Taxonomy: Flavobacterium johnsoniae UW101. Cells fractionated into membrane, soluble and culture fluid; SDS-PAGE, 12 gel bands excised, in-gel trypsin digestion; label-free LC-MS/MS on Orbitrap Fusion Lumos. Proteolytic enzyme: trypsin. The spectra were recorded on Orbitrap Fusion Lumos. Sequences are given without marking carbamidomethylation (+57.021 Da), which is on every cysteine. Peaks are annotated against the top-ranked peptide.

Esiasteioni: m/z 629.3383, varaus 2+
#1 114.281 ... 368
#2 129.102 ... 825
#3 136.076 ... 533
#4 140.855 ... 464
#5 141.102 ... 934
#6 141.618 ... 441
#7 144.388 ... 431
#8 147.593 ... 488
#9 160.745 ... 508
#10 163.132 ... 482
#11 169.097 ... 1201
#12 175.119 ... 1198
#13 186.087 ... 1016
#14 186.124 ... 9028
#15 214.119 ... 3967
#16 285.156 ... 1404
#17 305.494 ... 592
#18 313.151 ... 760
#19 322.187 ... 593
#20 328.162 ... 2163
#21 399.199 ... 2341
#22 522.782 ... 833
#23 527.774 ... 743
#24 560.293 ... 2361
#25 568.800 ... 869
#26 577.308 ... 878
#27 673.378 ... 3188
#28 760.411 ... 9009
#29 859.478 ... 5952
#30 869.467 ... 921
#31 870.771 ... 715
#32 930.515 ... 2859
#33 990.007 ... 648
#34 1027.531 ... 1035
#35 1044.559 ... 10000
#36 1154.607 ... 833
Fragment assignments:
175.12  y1
322.19  y2
560.29  y4
673.38  y5
760.41  y6
859.48  y7
930.52  y8
1044.56  y9
522.78  y9++
214.12  b2
328.16  b3
399.20  b4
1027.53  y9-NH3
186.12  a2
186.09  internal-NA
285.16  internal-VNA
Proposed sequence: NVNAVSLHTFR - 99%
Mods: none | Elemental formula: C55H88N18O16 | Mass error: -0.4 ppm | Backbone bonds with an ion: 8 of 10 | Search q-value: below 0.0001 | From protein: Hypothetical lipoprotein (Fjoh_3186, A5FF13) | Residues: 227-237 | Taxon: Flavobacterium johnsoniae | Observed mass: 1256.662 Da